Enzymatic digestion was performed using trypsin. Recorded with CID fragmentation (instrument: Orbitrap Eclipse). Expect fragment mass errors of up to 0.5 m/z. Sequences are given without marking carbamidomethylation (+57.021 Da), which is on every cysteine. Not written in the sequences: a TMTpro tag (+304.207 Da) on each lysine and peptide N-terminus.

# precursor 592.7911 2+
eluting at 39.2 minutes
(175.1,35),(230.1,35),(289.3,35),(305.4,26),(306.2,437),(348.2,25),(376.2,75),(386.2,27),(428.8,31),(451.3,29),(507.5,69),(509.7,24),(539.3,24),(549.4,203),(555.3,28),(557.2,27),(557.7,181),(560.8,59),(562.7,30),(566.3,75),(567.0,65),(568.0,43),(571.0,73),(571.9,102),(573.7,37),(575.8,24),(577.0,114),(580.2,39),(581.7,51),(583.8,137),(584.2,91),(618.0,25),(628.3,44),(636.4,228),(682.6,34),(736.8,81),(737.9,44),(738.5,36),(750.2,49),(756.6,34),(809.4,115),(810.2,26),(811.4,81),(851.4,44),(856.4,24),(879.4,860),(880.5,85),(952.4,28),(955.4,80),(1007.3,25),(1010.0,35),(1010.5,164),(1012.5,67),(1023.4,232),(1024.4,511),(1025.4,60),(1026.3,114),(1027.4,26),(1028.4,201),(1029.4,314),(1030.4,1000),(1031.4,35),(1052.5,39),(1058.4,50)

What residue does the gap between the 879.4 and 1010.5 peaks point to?
The separation is 131.1, consistent with methionine (M) at residue mass 131.0.

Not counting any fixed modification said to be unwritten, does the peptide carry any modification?
No, none to report.

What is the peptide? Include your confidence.
AMENEMR
Assignment confidence: 0.98
Next best: n/a

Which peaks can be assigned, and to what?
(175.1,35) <y1>,(230.1,35) <n/a>,(289.3,35) <n/a>,(305.4,26) <n/a>,(306.2,437) <y2>,(348.2,25) <n/a>,(376.2,75) <b1>,(386.2,27) <n/a>,(428.8,31) <n/a>,(451.3,29) <n/a>,(507.5,69) <n/a>,(509.7,24) <n/a>,(539.3,24) <n/a>,(549.4,203) <y4>,(555.3,28) <n/a>,(557.2,27) <n/a>,(557.7,181) <n/a>,(560.8,59) <n/a>,(562.7,30) <n/a>,(566.3,75) <n/a>,(567.0,65) <n/a>,(568.0,43) <n/a>,(571.0,73) <n/a>,(571.9,102) <n/a>,(573.7,37) <n/a>,(575.8,24) <n/a>,(577.0,114) <n/a>,(580.2,39) <n/a>,(581.7,51) <n/a>,(583.8,137) <parent-H2O++>,(584.2,91) <n/a>,(618.0,25) <n/a>,(628.3,44) <n/a>,(636.4,228) <b3>,(682.6,34) <n/a>,(736.8,81) <n/a>,(737.9,44) <n/a>,(738.5,36) <n/a>,(750.2,49) <n/a>,(756.6,34) <n/a>,(809.4,115) <y6>,(810.2,26) <y6 M+1>,(811.4,81) <n/a>,(851.4,44) <a5>,(856.4,24) <n/a>,(879.4,860) <b5>,(880.5,85) <b5 M+1>,(952.4,28) <n/a>,(955.4,80) <n/a>,(1007.3,25) <n/a>,(1010.0,35) <n/a>,(1010.5,164) <b6>,(1012.5,67) <n/a>,(1023.4,232) <n/a>,(1024.4,511) <n/a>,(1025.4,60) <n/a>,(1026.3,114) <n/a>,(1027.4,26) <n/a>,(1028.4,201) <n/a>,(1029.4,314) <n/a>,(1030.4,1000) <n/a>,(1031.4,35) <n/a>,(1052.5,39) <n/a>,(1058.4,50) <n/a>

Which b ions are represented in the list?
b1, b3, b5 and b6.

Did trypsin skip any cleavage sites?
None.

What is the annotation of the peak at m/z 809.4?
The peak at m/z 809.4 is the ion y6, which here means the last 6 residues (MENEMR), charge 1+.